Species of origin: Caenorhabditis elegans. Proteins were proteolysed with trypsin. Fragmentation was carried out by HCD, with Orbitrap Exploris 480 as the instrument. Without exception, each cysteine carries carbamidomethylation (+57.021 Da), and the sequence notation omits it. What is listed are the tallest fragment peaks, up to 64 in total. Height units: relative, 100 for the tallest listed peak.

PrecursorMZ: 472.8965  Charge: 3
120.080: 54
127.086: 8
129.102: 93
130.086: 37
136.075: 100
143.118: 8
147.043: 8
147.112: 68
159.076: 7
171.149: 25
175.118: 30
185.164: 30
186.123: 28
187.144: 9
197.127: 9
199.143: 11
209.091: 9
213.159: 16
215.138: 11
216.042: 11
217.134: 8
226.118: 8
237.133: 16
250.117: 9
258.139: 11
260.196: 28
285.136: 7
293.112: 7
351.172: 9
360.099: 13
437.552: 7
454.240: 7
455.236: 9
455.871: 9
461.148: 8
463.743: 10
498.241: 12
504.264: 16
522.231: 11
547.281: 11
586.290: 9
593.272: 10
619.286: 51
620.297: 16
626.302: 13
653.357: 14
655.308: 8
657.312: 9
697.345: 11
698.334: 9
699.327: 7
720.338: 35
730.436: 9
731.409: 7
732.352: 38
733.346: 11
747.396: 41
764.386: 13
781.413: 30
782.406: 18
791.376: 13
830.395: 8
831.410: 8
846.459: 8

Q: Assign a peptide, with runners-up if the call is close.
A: NVHFQATDDELK
Match confidence: 0.99

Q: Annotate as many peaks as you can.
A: y1 147.112, y2 260.196, y4 504.264, y5 619.286, y6 720.338, y7 791.376, b3 351.172, b4 498.241, b5 626.302, b6 697.345, y1-H2O 129.102, y1-NH3 130.086, y10-H2O++ 593.272, a2 186.123, DDE internal 360.099, TDDE internal 461.148, immonium F 120.080

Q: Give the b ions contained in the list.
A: b3, b4, b5 and b6.

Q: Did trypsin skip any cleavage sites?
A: No.

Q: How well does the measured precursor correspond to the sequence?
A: Using the theoretical m/z of 472.8966, one obtains an error of -0.3 ppm.